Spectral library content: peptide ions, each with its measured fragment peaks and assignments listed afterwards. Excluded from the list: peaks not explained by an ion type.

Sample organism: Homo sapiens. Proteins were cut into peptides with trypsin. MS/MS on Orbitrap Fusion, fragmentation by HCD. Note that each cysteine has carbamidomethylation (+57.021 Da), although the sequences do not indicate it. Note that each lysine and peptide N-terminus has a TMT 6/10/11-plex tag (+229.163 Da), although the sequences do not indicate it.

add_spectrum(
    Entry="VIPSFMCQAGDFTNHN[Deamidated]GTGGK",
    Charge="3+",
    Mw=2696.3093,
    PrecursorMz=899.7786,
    mz=[120.081, 133.043, 230.170, 253.093, 289.097, 301.243, 314.149, 329.238, 332.159, 376.275, 414.328, 433.297, 442.322, 450.742, 490.319, 591.367, 626.406, 630.378, 648.387, 763.415, 773.479, 904.517, 1014.516, 1036.553, 1064.548, 1115.563, 1192.609, 1262.632, 1263.635, 1434.689, 1435.685, 1505.716],
    RelativeIntensity=[0.45, 0.20, 0.92, 0.12, 0.14, 0.40, 0.08, 1.00, 0.11, 0.16, 0.13, 0.12, 0.92, 0.14, 0.36, 0.15, 0.20, 0.06, 0.82, 0.61, 0.43, 0.35, 0.13, 0.06, 0.15, 0.09, 0.10, 0.09, 0.10, 0.09, 0.17, 0.06],
    ann=["Imm-F", "Imm-C(cam)", "cleaved tag", "int(HN[Deamidated])", "int(CQ)", "a1", "int(PSF-H2O)", "b1", "int(PSF)", "y1", "a2", "y2", "b2", "y7²⁺", "y3", "y4", "b4", "y5-H2O", "y5", "y6", "b5", "b6", "y8", "a7", "b7", "y9", "b8", "y10", "b9", "y12", "b11", "y13"]
)
ID confidence: near certain, 99%

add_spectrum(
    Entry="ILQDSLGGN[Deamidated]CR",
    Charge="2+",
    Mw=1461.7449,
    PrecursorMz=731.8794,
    mz=[133.043, 158.092, 175.119, 230.170, 315.258, 318.122, 335.149, 343.254, 432.162, 456.338, 584.396, 699.422, 764.332, 786.456, 899.546, 956.556, 1120.502, 1128.606],
    RelativeIntensity=[0.04, 0.04, 0.16, 0.61, 0.15, 0.08, 1.00, 0.20, 0.03, 0.09, 0.06, 0.18, 0.10, 0.09, 0.03, 0.04, 0.06, 0.12],
    ann=["Imm-C(cam)", "y1-NH3", "y1", "cleaved tag", "a1", "y2-NH3", "y2", "b1", "y3-H2O", "b2", "b3", "b4", "y7", "b5", "b6", "b7", "y10", "b9"]
)
ID confidence: near certain, 99%